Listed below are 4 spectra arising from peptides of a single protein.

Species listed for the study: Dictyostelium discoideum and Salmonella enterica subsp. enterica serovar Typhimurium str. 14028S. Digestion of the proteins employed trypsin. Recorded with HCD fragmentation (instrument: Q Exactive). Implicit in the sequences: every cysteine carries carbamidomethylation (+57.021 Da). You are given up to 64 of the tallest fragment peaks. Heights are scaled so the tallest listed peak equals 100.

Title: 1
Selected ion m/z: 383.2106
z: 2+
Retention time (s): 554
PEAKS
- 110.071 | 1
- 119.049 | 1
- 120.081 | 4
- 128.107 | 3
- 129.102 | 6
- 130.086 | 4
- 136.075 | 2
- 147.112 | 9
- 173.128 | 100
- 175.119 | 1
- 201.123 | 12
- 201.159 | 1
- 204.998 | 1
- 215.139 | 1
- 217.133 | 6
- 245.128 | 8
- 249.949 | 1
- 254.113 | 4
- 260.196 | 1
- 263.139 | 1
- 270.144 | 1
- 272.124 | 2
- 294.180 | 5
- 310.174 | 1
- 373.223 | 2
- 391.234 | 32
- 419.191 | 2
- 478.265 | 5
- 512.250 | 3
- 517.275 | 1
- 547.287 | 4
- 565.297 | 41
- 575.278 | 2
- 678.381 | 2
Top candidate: SLSSPFK (0.99)
Annotation: 147.112 [y1 +K] | 294.180 [y2 +F] | 391.234 [y3 +P] | 478.265 [y4 +S] | 565.297 [y5 +S] | 678.381 [y6 +L] | 201.123 [b2 +SL] | 129.102 [y1-18] | 130.086 [y1-17] | 373.223 [y3-18] | 547.287 [y5-18] | 270.144 [b3-18] | 173.128 [a2] | 217.133 [internal-PF-28] | 245.128 [internal-PF] | 254.113 [internal-SSP-18] | 272.124 [internal-SSP] | 419.191 [internal-SSPF] | 120.081 [Imm-F]

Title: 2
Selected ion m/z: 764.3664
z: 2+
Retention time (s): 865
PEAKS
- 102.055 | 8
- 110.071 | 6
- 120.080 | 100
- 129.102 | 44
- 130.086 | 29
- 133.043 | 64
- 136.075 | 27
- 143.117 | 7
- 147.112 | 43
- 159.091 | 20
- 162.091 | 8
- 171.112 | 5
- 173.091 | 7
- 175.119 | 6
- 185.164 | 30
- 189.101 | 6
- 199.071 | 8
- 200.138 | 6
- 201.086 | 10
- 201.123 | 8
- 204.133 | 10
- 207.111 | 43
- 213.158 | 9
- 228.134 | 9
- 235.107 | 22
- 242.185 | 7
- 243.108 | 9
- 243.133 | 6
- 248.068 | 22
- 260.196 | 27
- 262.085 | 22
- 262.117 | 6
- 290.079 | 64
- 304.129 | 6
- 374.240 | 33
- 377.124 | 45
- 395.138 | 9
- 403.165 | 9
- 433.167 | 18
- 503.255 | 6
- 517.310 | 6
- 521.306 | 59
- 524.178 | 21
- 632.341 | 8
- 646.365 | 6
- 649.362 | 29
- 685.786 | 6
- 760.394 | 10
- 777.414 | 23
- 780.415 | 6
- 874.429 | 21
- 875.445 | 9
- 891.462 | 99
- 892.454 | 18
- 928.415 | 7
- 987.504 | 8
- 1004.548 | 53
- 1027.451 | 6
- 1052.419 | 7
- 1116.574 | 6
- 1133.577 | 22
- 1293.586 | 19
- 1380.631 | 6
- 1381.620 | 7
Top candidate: FSCELNQQFNLK (0.99)
Annotation: 147.112 [y1 +K] | 260.196 [y2 +L] | 374.240 [y3 +N] | 521.306 [y4 +F] | 649.362 [y5 +Q] | 777.414 [y6 +Q] | 891.462 [y7 +N] | 1004.548 [y8 +L] | 1133.577 [y9 +E] | 235.107 [b2 +FS] | 395.138 [b3 +C] | 524.178 [b4 +E] | 1381.620 [b11] | 129.102 [y1-18] | 130.086 [y1-17] | 242.185 [y2-18] | 632.341 [y5-17] | 760.394 [y6-17] | 874.429 [y7-17] | 1116.574 [y9-17] | 377.124 [b3-18] | 207.111 [a2] | 200.138 [internal-LN-28] | 228.134 [internal-LN] | 243.108 [internal-NQ] | 243.133 [internal-EL] | 248.068 [internal-SC] | 262.085 [internal-CE-28] | 262.117 [internal-FN] | 290.079 [internal-CE] | 403.165 [internal-CEL] | 102.055 [Imm-E] | 120.080 [Imm-F] | 133.043 [Imm-C(cam)]

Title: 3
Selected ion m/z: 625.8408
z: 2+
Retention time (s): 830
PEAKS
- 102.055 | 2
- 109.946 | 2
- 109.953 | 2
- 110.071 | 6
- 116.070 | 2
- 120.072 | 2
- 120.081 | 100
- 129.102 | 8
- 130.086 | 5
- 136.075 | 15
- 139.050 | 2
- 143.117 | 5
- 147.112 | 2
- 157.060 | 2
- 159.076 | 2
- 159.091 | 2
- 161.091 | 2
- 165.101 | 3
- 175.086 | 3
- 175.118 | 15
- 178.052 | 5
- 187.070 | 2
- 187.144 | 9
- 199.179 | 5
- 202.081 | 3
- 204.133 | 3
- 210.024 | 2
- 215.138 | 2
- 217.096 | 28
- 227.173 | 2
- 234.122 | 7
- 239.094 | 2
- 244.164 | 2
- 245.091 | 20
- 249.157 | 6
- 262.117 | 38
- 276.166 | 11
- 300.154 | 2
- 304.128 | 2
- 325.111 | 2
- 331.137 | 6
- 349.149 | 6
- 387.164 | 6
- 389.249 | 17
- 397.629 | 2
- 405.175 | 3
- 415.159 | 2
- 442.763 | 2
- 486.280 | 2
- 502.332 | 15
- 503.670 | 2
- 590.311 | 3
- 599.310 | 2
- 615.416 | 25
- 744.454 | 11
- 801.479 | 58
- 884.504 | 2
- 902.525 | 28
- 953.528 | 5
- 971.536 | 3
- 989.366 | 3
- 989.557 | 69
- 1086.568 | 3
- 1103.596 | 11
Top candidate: FNSTGELLLTR (0.99)
Annotation: 175.118 [y1 +R] | 276.166 [y2 +T] | 389.249 [y3 +L] | 502.332 [y4 +L] | 615.416 [y5 +L] | 744.454 [y6 +E] | 801.479 [y7 +G] | 902.525 [y8 +T] | 989.557 [y9 +S] | 1103.596 [y10 +N] | 262.117 [b2 +FN] | 349.149 [b3 +S] | 442.763 [y8-18^2] | 486.280 [y9-18^2] | 1086.568 [y10-17] | 245.091 [b2-17] | 331.137 [b3-18] | 234.122 [a2] | 159.076 [internal-TG] | 187.070 [internal-GE] | 187.144 [internal-LT-28] | 199.179 [internal-LL-28] | 202.081 [internal-NS] | 215.138 [internal-LT] | 227.173 [internal-LL] | 300.154 [internal-GEL] | 102.055 [Imm-E] | 120.081 [Imm-F]

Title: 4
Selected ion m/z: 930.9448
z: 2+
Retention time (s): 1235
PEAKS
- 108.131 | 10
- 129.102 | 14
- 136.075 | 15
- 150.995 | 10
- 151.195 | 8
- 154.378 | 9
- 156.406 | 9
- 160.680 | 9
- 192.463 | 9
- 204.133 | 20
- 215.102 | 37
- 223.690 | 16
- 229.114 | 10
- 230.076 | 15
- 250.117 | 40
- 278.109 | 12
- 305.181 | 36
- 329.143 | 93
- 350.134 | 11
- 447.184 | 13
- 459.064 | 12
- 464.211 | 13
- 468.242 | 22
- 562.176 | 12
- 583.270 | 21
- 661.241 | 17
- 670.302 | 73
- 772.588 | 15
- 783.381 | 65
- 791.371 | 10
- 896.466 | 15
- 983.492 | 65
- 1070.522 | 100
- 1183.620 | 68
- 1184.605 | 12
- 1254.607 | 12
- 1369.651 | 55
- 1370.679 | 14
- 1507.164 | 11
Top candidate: VDNYGELSSILSDYTGK (0.99)
Annotation: 204.133 [y2 +GK] | 305.181 [y3 +T] | 468.242 [y4 +Y] | 583.270 [y5 +D] | 670.302 [y6 +S] | 783.381 [y7 +L] | 896.466 [y8 +I] | 983.492 [y9 +S] | 1070.522 [y10 +S] | 1183.620 [y11 +L] | 215.102 [b2 +VD] | 329.143 [b3 +N] | 129.102 [y1-18] | 661.241 [b6-17] | 230.076 [internal-DN] | 250.117 [internal-NY-28] | 278.109 [internal-NY] | 350.134 [internal-YGE] | 136.075 [Imm-Y]

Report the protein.
NACHT domain-containing protein (DDB_G0293032, Q54CE3, Dictyostelium discoideum).